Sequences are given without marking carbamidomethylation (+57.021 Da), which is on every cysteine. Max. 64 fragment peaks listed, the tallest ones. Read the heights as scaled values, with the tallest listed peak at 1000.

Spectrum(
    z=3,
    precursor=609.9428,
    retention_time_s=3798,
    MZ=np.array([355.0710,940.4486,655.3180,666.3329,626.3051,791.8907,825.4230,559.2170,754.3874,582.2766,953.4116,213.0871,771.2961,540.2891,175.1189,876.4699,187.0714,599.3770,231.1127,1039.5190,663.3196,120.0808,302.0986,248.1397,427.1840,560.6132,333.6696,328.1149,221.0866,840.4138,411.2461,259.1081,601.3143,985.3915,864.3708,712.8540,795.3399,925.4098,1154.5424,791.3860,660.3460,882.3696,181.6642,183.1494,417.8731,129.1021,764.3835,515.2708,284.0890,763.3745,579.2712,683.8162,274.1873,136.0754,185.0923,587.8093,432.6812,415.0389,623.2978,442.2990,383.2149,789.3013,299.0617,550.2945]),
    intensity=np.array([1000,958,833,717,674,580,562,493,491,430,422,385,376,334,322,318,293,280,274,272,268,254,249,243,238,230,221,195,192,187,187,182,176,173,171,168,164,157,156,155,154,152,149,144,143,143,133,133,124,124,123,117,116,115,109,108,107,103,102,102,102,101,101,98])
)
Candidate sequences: {"QFGEDPDVDAVDEHVR": "99%"}
Modified residues: none
Theoretical neutral mass: 1826.8071 Da
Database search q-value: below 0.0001
Protein: Phospholipid/glycerol acyltransferase domain-containing protein (Rv1428c, O06830)
Residues: 240-255
Species: Mycobacterium tuberculosis
Neutral mass: 1826.807 Da
Order not fixed by the main ion series: Q1-E4
Matched peaks:
y1: 175.12
y2: 274.19
y3: 411.25
y4: 540.29
y5: 655.32
y6: 754.39
y7: 825.42
y8: 940.45
y9: 1039.52
y10: 1154.54
y11 2+: 626.31
y12 2+: 683.82
b7: 789.30
b2-NH3: 259.11
b5-H2O: 559.22
b7-H2O: 771.30
b9-H2O: 985.39
a2: 248.14
internal-DP-CO: 185.09
internal-GE: 187.07
internal-DP: 213.09
internal-GED-H2O: 284.09
internal-GED: 302.10
internal-DPD: 328.11
internal-DPDV: 427.18
immonium F: 120.08
Looks chimeric with: RFDGFGDSAPIPADHAR [z=3] - y3 383.21, b5 623.30, y6 666.33, b7 795.34, y8 876.47, b8 882.37, b9 953.41

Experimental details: The sample comes from Mycobacterium tuberculosis H37Rv. The protease here was trypsin. Run on Orbitrap Eclipse.